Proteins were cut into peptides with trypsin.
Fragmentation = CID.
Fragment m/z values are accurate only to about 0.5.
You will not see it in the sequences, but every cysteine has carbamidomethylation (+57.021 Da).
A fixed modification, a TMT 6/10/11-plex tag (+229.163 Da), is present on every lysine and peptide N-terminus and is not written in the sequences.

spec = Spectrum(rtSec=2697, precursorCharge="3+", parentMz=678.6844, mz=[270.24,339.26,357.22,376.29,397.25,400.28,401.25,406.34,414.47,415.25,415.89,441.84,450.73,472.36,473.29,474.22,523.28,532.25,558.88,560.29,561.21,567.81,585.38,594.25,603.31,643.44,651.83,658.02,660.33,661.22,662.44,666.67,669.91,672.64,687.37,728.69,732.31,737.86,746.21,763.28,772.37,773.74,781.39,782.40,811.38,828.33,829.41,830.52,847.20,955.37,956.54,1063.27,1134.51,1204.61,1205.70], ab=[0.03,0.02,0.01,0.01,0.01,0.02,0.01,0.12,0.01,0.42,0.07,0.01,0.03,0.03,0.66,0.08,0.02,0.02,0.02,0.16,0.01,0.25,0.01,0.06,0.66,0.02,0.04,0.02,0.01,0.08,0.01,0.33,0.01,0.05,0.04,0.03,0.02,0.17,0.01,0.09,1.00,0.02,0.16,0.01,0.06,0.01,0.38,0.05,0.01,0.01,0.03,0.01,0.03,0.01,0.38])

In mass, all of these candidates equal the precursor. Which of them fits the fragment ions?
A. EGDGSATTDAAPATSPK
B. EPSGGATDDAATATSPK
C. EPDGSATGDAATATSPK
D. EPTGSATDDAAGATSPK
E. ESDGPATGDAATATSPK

EGDGSATTDAAPATSPK, candidate A. Ion types: b and y; matched: 15 for A, 10 for B, 6 for C, 6 for D and 8 for E.

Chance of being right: 99%
Assignments: 406.34 is y6-H2O^2 | 415.25 is y6^2 | 450.73 is y7^2 | 473.29 is y2 | 474.22 is y2 iso1 | 523.28 is b9-H2O^2 | 532.25 is b9^2 | 558.88 is b10-H2O^2 | 560.29 is y3 | 561.21 is y3 iso1 | 567.81 is b10^2 | 603.31 is b11^2 | 651.83 is b12^2 | 661.22 is y4 | 672.64 is prec-H2O^3 | 687.37 is b13^2 | 728.69 is b14-H2O^2 | 737.86 is b14^2 | 772.37 is b15-H2O^2 | 781.39 is b15^2 | 811.38 is y6-H2O | 829.41 is y6 | 830.52 is y6 iso1 | 1134.51 is b10 | 1205.70 is b11